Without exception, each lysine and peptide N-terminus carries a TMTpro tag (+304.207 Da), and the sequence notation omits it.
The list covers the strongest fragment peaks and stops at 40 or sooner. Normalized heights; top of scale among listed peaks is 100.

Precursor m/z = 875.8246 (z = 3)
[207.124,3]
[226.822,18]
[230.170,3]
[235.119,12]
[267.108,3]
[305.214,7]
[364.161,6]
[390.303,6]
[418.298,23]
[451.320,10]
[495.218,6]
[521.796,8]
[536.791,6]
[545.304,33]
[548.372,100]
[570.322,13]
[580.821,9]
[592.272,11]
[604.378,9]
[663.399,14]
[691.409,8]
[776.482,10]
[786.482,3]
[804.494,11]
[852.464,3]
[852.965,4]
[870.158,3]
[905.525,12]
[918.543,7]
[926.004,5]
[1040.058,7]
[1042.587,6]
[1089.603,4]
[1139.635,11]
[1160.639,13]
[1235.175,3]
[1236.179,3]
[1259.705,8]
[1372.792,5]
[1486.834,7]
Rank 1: IWSLNNGAVLNPHEIDPK, 99%
Mods: only the fixed ones
Formula: C107[13C]14H191N27[15N]4O33
Monoisotopic mass: 2624.4572 Da
Precursor error: -2.0 ppm
Explained intensity: 80%
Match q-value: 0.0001
Organism: Bdellovibrio bacteriovorus
Peaks accounted for:
y1+ 451.320
y2+ 548.372
y3+ 663.399
y4+ 776.482
y5+ 905.525
y6+ 1042.587
y6++ 521.796
y7+ 1139.635
y7++ 570.322
b1+ 418.298
b2+ 604.378
b3+ 691.409
b4+ 804.494
b5+ 918.543
b7+ 1089.603
b8+ 1160.639
b9+ 1259.705
b10+ 1372.792
b11+ 1486.834
b4-H2O+ 786.482
b13-NH3++ 852.464
a1+ 390.303
p-NH3+++ 870.158
internal PH-CO 207.124
internal PH 235.119
internal HE 267.108
internal PHE 364.161
internal HEID 495.218
internal PHEID 592.272
tag ion 305.214
b13-NH3++ isotope 852.965

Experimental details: The sample material stems from Bdellovibrio bacteriovorus HD100. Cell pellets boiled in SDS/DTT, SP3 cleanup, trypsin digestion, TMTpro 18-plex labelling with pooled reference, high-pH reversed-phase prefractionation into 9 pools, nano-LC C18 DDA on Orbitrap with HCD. The proteins had been digested by trypsin. The peptides were measured on Orbitrap Fusion Lumos.